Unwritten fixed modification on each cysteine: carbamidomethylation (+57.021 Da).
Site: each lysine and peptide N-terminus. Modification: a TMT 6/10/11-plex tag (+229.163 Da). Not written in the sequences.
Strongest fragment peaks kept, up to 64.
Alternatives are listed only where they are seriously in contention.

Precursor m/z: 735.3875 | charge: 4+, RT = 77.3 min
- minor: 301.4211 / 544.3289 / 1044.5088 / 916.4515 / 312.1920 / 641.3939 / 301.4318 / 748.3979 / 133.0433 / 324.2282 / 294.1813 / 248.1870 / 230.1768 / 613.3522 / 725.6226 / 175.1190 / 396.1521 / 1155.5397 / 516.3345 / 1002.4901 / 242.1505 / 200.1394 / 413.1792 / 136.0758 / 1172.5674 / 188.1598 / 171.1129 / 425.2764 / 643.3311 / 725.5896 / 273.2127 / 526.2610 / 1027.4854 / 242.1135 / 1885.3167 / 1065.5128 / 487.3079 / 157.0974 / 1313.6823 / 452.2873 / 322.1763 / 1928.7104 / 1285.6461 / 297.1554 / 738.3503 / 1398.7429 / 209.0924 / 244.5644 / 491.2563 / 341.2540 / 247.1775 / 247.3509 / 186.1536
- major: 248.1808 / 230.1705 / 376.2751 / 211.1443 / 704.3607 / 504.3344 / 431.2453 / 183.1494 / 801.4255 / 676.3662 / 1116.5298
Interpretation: NSLCPSGGNILTPLLQQDCHQK
ID confidence: secure
Could also be: none found
Theoretical neutral mass: 2937.5206 Da | Precursor error: +0.1 ppm | Cleavages seen: 14 of 21 | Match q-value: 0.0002 | From protein: CD81 antigen (Cd81, P35762) | Location: 172-193 | Measured neutral mass: 2937.521 Da
Ions assigned:
y1	376.2751
y2	504.3344
y3	641.3939
y5	916.4515
y6	1044.5088
y7	1172.5674
y8	1285.6461
y8 2+	643.3311
y9	1398.7429
y10 2+	748.3979
b2	431.2453
b3	544.3289
b4	704.3607
b8	1002.4901
b9	1116.5298
y2-NH3	487.3079
y6-NH3	1027.4854
y7-NH3	1155.5397
a3	516.3345
a4	676.3662
internal-PSG	242.1135
internal-LTP-H2O	294.1813
internal-LTP	312.1920
internal-PLL	324.2282
internal-PSGGN	413.1792
internal-ILTP	425.2764
internal-PLLQ	452.2873
internal-PSGGNI	526.2610
imm C(cam)	133.0433
tag ion	230.1705

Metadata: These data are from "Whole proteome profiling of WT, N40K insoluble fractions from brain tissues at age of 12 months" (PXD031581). Source species: Mus musculus. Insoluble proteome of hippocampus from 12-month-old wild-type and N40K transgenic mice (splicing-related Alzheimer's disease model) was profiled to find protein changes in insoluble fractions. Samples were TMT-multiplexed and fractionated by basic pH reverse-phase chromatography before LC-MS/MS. The sample: run type: fraction series; material: hippocampus; time: 12 months of age; extract: RIPA-insoluble fraction (8 M urea, 2% SDS); tmt mix: wild type and N40K transgenic; fraction: 25. For digestion, trypsin was used. Instrument: Q Exactive HF, HCD.